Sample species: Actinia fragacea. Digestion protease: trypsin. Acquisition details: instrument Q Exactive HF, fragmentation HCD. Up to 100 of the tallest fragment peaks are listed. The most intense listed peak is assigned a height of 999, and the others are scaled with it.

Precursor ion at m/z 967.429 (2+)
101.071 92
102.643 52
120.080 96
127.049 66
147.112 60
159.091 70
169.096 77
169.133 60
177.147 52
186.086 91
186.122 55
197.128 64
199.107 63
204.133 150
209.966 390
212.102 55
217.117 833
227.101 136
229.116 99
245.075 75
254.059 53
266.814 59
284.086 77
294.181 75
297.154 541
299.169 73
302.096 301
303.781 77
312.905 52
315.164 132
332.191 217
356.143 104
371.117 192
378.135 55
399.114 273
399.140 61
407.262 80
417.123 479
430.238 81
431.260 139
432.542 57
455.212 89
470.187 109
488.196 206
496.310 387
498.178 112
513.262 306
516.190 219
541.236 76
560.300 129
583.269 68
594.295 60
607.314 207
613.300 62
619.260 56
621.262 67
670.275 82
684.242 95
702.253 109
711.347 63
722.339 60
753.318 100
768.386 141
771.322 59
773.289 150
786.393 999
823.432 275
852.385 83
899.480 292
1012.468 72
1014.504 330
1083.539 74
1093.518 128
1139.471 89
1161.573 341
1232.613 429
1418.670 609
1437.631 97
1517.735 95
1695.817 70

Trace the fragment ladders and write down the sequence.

The precursor is at m/z 967.429, its charge is 2+, and its neutral mass is 1932.843 Da.

y series, read from the C-terminus, beginning at water plus a proton (19.018):
y1 147.112: +128.094 = K
y2 204.133: +57.021 = G
y3 332.191: +128.058 = Q
y4 431.260: +99.069 = V
y5 560.300: +129.040 = E
y7 786.393: +226.093 = possibly E + P
y8 899.480: +113.087 = L/I
y9 1014.504: +115.024 = D
y10 1161.573: +147.069 = F
y11 1232.613: +71.040 = A
y13 1418.670: +186.057 = possibly A + D, or E + G
y14 1517.735: +99.065 = V
MH+ - last y ion: 416.12 = an unassigned stretch

From a start of one proton (1.007), the b ions read from the N-terminal end:
b(n) 302.096: +301.089 = possibly D + W
b(n) 417.123: +115.027 = D
b(n) 516.190: +99.067 = V
b(n) 702.253: +186.063 = possibly W, or A + D, or E + G
b(n) 773.289: +71.036 = A

Sequence with mass gaps: [gap 301.089]DV[gap 186.063]AFDL[gap 226.093]EVQGK. Read L as L or I.

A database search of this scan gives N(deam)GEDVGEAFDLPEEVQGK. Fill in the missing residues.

301.089: N(deam)GE, 301.091 by calculation
186.063: GE, 186.064 by calculation
226.093: PE, 226.095 by calculation
Calculated mass 1932.859 Da; observed 1932.843 Da.

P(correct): 98%
Labelled peaks:
147.112	y1
204.133	y2
332.191	y3
431.260	y4
560.300	y5
786.393	y7
899.480	y8
1014.504	y9
1161.573	y10
1232.613	y11
1418.670	y13
1517.735	y14
302.096	b3
417.123	b4
516.190	b5
702.253	b7
773.289	b8
186.122	y2-H2O
315.164	y3-NH3
768.386	y7-H2O
284.086	b3-H2O
399.114	b4-H2O
498.178	b5-H2O
684.242	b7-H2O
488.196	a5
186.086	internal QG
199.107	internal PE-CO
227.101	internal PE
229.116	internal DL
245.075	internal ED
356.143	internal PEE
455.212	internal DLPE
583.269	internal PEEVQ
101.071	Q immonium
120.080	F immonium